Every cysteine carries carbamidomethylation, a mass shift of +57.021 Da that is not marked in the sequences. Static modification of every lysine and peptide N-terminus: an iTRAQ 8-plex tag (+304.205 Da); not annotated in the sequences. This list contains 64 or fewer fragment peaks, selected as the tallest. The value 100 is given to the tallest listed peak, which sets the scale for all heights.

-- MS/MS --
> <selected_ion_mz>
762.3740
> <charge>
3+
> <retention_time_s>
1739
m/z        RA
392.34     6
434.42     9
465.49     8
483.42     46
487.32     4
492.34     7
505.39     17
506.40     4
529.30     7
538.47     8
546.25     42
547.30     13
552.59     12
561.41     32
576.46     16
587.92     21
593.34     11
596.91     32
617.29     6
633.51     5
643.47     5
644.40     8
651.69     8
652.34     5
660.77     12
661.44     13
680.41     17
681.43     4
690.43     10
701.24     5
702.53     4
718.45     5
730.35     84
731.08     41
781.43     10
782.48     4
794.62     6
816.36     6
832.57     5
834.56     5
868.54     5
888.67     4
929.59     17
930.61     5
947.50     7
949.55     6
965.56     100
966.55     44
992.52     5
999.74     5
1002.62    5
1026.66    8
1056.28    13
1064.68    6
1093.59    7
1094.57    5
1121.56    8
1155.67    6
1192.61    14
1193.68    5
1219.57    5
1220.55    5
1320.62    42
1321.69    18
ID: SIANGSDDGAQPSTSTGM[+15.9949]IR
Chance of being right: 90%
Modifications: oxidation on M18
Error: +4.1 ppm
Share of listed intensity explained: 69%
Source protein: SUMO-activating enzyme subunit 2 (Uba2, A0ABK0M3G2)
Protein positions: 564-583
Precursor neutral mass: 2284.100 Da
Residues whose order the peaks leave open: G5-S6, G17-M18
What each peak is: b1 at 392.34; y9^2+ at 483.42; b2-18 at 487.32; y4 at 492.34; b2 at 505.39; b2 iso1 at 506.40; y10-18^2+ at 538.47; b9^2+ at 561.41; b3 at 576.46; b10-18^2+ at 587.92; y5 at 593.34; b10^2+ at 596.91; b11^2+ at 660.77; y6 at 680.41; y6 iso1 at 681.43; b4 at 690.43; b5-17 at 730.35; y7 at 781.43; y7 iso1 at 782.48; b6 at 834.56; y8 at 868.54; b7 at 949.55; y9 at 965.56; y9 iso1 at 966.55; b18^2+ at 999.74; b19^2+ at 1056.28; b8 at 1064.68; y10 at 1093.59; y10 iso1 at 1094.57; b9 at 1121.56; b10 at 1192.61; b10 iso1 at 1193.68; b11 at 1320.62; b11 iso1 at 1321.69

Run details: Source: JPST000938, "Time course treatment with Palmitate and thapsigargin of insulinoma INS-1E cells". The biological source of the sample is Rattus rattus. Proteins digested, iTRAQ 8-plex labelled, pooled, fractionated by liquid chromatography (fractions each run separately), analysed by LC-MS/MS on LTQ Orbitrap Velos. The sample: material: INS-1E insulinoma cells; strain: INS-1E. Digestion: trypsin. Tandem mass spectra were obtained on LTQ Orbitrap Velos by means of CID fragmentation. Fragment m/z values are accurate only to about 0.5.